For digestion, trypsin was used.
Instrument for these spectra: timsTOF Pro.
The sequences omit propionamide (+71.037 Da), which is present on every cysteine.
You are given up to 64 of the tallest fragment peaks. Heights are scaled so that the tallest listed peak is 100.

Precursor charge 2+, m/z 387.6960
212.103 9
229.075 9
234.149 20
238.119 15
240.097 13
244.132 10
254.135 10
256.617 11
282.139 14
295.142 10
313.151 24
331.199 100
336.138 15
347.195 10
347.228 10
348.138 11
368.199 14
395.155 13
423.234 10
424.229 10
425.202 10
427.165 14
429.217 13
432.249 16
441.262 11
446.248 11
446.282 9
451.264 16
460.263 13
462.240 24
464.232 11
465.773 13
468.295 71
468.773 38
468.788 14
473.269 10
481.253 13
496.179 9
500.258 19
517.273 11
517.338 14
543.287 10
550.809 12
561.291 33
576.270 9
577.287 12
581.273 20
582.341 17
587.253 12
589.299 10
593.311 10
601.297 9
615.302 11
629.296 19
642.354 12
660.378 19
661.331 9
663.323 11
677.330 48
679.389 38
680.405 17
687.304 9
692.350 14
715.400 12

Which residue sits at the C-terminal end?
K (lysine).

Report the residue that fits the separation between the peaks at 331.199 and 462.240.
The residue mass of methionine (M) is 131.040, which matches the gap of 131.041.

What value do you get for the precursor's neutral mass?
With 1.00728 as the proton mass, (m/z − 1.00728) × 2 = 773.377 Da.

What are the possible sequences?
PTNMPSK (good, 95%)

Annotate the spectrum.
- y(2), 234.149
- b(3)-H2O, 295.142
- b(3), 313.151
- y(3), 331.199
- b(4)-NH3, 427.165
- y(4), 462.240
- y(6), 677.330

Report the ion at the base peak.
m/z 331.199 is y(3): the last 3 residues (PSK), charge 1+.

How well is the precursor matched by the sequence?
Calc. m/z 387.6944, error +4.2 ppm.

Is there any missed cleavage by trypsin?
No missed sites.

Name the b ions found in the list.
b3.